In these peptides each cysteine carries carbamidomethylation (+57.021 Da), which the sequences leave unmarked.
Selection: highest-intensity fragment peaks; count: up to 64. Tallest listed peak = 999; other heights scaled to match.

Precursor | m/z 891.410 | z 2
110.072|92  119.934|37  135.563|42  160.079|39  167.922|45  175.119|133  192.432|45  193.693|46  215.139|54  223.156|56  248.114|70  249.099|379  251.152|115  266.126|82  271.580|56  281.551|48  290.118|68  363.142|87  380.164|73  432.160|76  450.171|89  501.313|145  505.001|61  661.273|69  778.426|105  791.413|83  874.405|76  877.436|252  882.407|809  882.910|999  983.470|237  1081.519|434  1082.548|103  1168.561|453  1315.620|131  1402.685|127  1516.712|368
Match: QHNSFSGFSSSDNVLR
Probability: 90%
Alternatives: none close
Mods: none
Chemical formula: C75H112N24O27
Theoretical neutral mass: 1780.8129 Da
Intensity explained: 76%
Bonds covered: 8 of 15
Organism: Homo sapiens
Measured neutral mass: 1780.805 Da
Order not shown by the fragments: Q1-H2, G7-F8, S9-D12, N13-L15
Interpreted peaks: 882.910 (prec-17(2+)); 882.407 (prec-18(2+)); 1168.561 (y11); 1081.519 (y10); 249.099 (b2-17); 1516.712 (y14); 877.436 (y8); 501.313 (y4); 175.119 (y1); 1315.620 (y12); 1402.685 (y13); 110.072 (imm(H)); 450.171 (b4-17); 363.142 (b3-17); 266.126 (b2); 380.164 (b3); 248.114 (b2-18)

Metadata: In terms of species, the sample is from Homo sapiens. These are HCD spectra.